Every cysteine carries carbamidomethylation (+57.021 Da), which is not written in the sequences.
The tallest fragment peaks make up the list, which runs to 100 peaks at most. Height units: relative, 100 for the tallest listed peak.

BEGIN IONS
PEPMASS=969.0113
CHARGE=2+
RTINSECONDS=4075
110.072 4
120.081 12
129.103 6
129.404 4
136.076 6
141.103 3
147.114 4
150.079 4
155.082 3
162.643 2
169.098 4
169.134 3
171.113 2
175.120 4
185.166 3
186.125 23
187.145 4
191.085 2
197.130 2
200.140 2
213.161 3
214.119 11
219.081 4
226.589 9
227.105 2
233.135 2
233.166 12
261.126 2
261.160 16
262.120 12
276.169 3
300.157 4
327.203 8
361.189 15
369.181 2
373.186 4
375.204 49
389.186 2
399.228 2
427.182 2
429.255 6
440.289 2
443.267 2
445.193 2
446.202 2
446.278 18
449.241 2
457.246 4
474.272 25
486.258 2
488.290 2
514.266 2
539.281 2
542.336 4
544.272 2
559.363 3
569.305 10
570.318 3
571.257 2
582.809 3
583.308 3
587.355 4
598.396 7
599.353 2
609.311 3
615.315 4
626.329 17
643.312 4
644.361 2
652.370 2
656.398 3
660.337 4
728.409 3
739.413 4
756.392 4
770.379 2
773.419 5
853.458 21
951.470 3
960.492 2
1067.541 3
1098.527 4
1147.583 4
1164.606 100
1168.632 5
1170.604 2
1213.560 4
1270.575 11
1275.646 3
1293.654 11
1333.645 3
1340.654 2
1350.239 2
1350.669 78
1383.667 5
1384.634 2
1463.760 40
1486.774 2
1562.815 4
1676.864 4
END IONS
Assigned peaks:
ion	m/z
imm F	120.081
int(GP)	155.082
int(PV-CO)	169.134
int(LG)	171.113
y1	175.120
int(VL-CO)	185.166
int(NV-CO)	186.125
int(PV)	197.130
int(VL)	213.161
int(NV)	214.119
int(EP)	227.105
a2	233.166
b2	261.160
int(FN)	262.120
y2	276.169
int(LGE)	300.157
int(NVL)	327.203
int(FNV)	361.189
y3	373.186
b3	375.204
int(VLGE)	399.228
a4	446.278
b4-NH3	457.246
b4	474.272
int(PVDNL)	539.281
a5	559.363
y5	569.305
y11 2+	582.809
y11 2+ isotope	583.308
b5	587.355
y6-NH3	609.311
y6	626.329
y7	739.413
b7-NH3	756.392
b7	773.419
y8	853.458
y9-NH3	951.470
p-NH3 2+	960.492
y10	1067.541
y11-NH3	1147.583
y11	1164.606
y12-H2O	1275.646
y12	1293.654
y13-NH3	1333.645
y13	1350.669
y14	1463.760
y15	1562.815
y16	1676.864
First choice: IFNVLGEPVDNLGPVD[Dehydrated]TR, 85%
Mods: dehydration on D16; Formula: C87H137N23O27; Calculated monoisotopic mass: 1936.0054 Da; Precursor error: +1.4 ppm; Intensity explained: 77%; Cleavages seen: 14 of 17; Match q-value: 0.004; From protein: ATP synthase subunit beta, chloroplastic (atpB, P19366); Stretches of unproven order: I1-F2, V9-D10, P14-V15

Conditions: Sample species: Arabidopsis thaliana. Recorded for this sample: strain: Col-0; genotype: wild type; treatment: 15N metabolic labelling. Proteins were cut into peptides with trypsin. How were the spectra acquired? On Orbitrap Exploris 240, using HCD.